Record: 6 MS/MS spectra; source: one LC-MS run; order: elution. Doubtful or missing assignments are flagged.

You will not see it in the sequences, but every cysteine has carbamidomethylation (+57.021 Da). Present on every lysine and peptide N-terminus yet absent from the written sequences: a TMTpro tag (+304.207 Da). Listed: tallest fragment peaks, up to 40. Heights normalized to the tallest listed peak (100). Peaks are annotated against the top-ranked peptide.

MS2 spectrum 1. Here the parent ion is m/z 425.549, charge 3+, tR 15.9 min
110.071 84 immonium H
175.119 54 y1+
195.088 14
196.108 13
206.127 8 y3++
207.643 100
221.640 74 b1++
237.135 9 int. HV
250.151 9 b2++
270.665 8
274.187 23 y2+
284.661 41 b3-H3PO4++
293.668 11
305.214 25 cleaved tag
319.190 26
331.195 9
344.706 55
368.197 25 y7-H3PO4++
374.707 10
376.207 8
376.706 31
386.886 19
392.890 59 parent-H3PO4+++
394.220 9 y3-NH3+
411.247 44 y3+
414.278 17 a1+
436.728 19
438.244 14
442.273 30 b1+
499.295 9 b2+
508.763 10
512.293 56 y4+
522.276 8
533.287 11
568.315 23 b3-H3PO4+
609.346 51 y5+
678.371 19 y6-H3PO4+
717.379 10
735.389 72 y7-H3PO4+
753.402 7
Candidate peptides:
* HGS[Phospho]PTHVR 0.99
Bond coverage: 7 of 7
Protein: Isoform 5 of Regulation of nuclear pre-mRNA domain-containing protein 2 (RPRD2, Q5VT52-5)
Species: Homo sapiens
Neutral mass: 1273.625 Da

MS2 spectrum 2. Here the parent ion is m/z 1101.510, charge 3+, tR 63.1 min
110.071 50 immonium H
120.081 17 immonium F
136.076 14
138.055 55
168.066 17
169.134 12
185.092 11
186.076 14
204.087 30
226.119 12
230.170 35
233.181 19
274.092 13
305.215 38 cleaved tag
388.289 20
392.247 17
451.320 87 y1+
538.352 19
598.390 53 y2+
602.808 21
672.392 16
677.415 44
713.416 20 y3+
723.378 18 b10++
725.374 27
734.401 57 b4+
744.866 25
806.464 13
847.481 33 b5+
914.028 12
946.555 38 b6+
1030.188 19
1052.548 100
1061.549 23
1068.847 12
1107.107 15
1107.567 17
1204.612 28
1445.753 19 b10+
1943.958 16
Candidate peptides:
* NTVDLVTTCHIHS[Phospho]SS[Phospho]DDEIDFK as its M+1 isotope 0.30
* NTVDLVTTCHIHS[Phospho]S[Phospho]SDDEIDFK as its M+1 isotope 0.30
* NTVDLVTTCHIHSS[Phospho]S[Phospho]DDEIDFK as its M+1 isotope 0.25
Protein: Serine/threonine-protein phosphatase 6 regulatory subunit 3 (PPP6R3, Q5H9R7)
Species: Homo sapiens
Neutral mass: 3301.508 Da (M+1 peak)

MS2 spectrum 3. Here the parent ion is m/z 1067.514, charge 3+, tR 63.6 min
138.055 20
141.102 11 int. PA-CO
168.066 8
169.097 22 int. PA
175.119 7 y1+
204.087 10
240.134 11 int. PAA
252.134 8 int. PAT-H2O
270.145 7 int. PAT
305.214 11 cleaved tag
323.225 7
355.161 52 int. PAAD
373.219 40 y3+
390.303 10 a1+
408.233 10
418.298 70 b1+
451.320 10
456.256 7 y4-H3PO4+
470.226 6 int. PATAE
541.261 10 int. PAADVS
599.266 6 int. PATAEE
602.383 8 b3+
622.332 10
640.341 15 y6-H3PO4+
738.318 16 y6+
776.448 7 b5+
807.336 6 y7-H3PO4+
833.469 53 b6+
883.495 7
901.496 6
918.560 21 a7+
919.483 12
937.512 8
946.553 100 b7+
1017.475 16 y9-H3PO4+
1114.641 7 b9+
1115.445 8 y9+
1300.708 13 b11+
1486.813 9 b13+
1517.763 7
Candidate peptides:
* LPSSSGLPAADVSPATAEEPLS[Phospho]PST[Phospho]PTR as its M+1 isotope 0.95
Bond coverage: 12 of 27
Protein: Zinc finger ZZ-type and EF-hand domain-containing protein 1 (ZZEF1, O43149)
Species: Homo sapiens
Neutral mass: 3199.520 Da (M+1 peak)

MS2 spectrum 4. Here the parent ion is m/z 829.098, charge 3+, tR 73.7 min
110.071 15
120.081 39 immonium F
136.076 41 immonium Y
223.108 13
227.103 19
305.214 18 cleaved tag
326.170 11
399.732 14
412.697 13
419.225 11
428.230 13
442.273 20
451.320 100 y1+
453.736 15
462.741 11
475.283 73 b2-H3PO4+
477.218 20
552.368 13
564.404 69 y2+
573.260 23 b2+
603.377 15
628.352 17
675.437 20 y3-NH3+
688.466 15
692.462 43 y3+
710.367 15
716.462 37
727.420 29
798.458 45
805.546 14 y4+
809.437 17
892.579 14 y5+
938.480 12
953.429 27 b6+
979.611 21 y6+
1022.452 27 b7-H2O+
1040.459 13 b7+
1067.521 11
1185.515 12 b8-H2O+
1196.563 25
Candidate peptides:
* ST[Phospho]PPGESYFGVSSLQLK 0.60
* S[Phospho]TPPGESYFGVSSLQLK 0.35
Protein: Serine/arginine repetitive matrix protein 2 (SRRM2, Q9UQ35)
Species: Homo sapiens
Neutral mass: 2484.272 Da

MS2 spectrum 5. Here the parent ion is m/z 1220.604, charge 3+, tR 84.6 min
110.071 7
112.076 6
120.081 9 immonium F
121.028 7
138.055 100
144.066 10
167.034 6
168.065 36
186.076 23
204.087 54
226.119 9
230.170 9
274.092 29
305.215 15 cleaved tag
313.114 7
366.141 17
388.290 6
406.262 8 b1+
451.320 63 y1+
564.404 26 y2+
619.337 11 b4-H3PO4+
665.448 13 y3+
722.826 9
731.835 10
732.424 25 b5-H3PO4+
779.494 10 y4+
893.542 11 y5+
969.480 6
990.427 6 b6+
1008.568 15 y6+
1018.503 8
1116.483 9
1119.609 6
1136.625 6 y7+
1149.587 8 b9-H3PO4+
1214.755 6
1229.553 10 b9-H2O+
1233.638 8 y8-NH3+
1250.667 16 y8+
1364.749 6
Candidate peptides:
* TGSS[Phospho]ICGSLNTLQDSLEFINQDNNTLK as its M+2 isotope 0.65
* TGS[Phospho]SICGSLNTLQDSLEFINQDNNTLK as its M+2 isotope 0.30
Protein: Folliculin-interacting protein 1 (FNIP1, Q8TF40)
Species: Homo sapiens
Neutral mass: 3658.790 Da (M+2 peak)

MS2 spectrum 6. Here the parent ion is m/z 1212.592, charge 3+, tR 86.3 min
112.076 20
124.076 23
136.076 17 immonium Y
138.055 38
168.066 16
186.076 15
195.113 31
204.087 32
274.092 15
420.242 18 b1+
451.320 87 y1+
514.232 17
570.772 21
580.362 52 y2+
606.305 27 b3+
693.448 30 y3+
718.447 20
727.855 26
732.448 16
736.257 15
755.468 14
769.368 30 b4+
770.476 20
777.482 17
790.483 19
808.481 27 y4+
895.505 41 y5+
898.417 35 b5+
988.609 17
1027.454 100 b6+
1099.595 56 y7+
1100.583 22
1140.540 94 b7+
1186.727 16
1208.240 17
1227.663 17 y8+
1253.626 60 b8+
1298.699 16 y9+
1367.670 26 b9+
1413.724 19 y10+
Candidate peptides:
* DGEYEELLNSSS[Phospho]ISSLLDAQGFSDLEK as its M+1 isotope 0.30
* DGEYEELLNSSSISS[Phospho]LLDAQGFSDLEK as its M+1 isotope 0.25
* DGEYEELLNSSSIS[Phospho]SLLDAQGFSDLEK as its M+1 isotope 0.25
* DGEYEELLNSS[Phospho]SISSLLDAQGFSDLEK as its M+1 isotope 0.20
Protein: Liprin-beta-1 (PPFIBP1, Q86W92)
Species: Homo sapiens
Neutral mass: 3634.754 Da (M+1 peak)

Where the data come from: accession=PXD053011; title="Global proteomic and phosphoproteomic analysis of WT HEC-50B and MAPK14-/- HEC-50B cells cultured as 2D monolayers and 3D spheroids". The material is from Homo sapiens. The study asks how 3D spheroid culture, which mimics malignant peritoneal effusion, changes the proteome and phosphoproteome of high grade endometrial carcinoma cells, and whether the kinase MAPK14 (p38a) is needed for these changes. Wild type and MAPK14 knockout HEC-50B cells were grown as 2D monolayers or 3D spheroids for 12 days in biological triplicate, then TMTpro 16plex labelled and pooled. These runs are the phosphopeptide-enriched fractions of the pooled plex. Recorded for this sample: strain: HEC-50B; material: cells; time: 12 days culture; extract: phosphopeptides (Fe-NTA enrichment); mixed conditions: wild type and MAPK14 knockout, 2D monolayer and 3D spheroid; fraction: 1. Cleavage enzyme: trypsin. MS instrument: Orbitrap Exploris 480 | fragmentation: HCD.